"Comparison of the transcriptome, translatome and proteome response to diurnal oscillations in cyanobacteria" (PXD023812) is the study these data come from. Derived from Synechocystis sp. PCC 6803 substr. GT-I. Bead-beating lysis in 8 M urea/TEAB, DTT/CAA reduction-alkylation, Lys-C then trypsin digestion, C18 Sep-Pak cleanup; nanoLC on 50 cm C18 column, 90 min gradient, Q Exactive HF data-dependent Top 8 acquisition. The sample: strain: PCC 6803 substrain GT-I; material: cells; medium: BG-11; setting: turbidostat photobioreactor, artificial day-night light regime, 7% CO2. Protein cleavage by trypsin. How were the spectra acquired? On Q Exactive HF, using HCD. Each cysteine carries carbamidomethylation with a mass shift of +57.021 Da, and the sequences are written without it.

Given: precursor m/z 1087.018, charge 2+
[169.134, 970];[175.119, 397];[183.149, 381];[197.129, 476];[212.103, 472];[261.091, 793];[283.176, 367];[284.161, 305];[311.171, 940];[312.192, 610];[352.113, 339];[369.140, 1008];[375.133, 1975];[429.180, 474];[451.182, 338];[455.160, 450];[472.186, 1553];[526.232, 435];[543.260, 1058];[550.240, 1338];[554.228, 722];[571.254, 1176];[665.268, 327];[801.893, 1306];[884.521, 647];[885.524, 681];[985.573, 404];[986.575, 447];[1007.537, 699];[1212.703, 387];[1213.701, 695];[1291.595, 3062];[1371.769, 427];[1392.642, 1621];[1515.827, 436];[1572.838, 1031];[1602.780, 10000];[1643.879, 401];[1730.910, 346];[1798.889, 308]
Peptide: MENPVPITPSETIVDSCQR
Probability correct: 0.99
PTMs: only the fixed ones
Chemical formula: C90H149N25O33S2
Calculated mass: 2172.0191 Da
Bond coverage: 9 of 18
Protein match: Sll1584 protein (sll1584, P73195)
Residues: 1-19
Taxon: Synechocystis sp.
Marked peaks: y(1) = 175.119, y(4) = 550.240, y(5) = 665.268, y(11) = 1291.595, y(12) = 1392.642, y(14) = 1602.780, y(14)++ = 801.893, y(16) = 1798.889, b(2) = 261.091, b(3) = 375.133, b(4) = 472.186, b(5) = 571.254, b(4)-NH3 = 455.160, b(5)-NH3 = 554.228, a(5) = 543.260, internal PV-CO = 169.134, internal PV = 197.129, internal NP = 212.103, internal NPV = 311.171, internal PIT = 312.192